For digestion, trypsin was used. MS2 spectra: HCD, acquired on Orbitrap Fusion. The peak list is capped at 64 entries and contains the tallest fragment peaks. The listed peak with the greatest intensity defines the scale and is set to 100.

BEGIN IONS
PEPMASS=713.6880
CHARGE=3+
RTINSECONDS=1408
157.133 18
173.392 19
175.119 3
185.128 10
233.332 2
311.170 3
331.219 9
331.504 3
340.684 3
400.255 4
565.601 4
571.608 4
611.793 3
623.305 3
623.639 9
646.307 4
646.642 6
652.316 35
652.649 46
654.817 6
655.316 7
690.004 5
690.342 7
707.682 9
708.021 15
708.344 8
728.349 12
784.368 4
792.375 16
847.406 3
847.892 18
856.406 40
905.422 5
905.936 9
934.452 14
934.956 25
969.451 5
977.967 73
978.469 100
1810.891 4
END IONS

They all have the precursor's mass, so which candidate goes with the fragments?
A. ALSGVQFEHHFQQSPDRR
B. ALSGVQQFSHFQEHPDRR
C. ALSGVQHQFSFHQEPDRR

Answer: B
Tally of matched b and y ions: 10 for A, 13 for B and 10 for C.

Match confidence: very high
Peak annotations: 157.133 is a2; 175.119 is y1; 185.128 is b2; 311.170 is b4-H2O; 331.219 is y2; 340.684 is y5^2+; 623.305 is y15^3+; 646.307 is y10-NH3^2+; 652.316 is y16^3+; 652.649 is y16^3+ iso1; 654.817 is y10^2+; 655.316 is y10^2+ iso1; 690.004 is y17^3+; 690.342 is y17^3+ iso1; 707.682 is prec-H2O^3+; 708.021 is prec-NH3^3+; 728.349 is y11^2+; 792.375 is y12^2+; 847.406 is b15^2+; 847.892 is y13-NH3^2+; 856.406 is y13^2+; 905.936 is y14^2+; 934.452 is y15^2+; 934.956 is y15^2+ iso1; 969.451 is y16-NH3^2+; 977.967 is y16^2+; 978.469 is y16^2+ iso1; 1810.891 is y14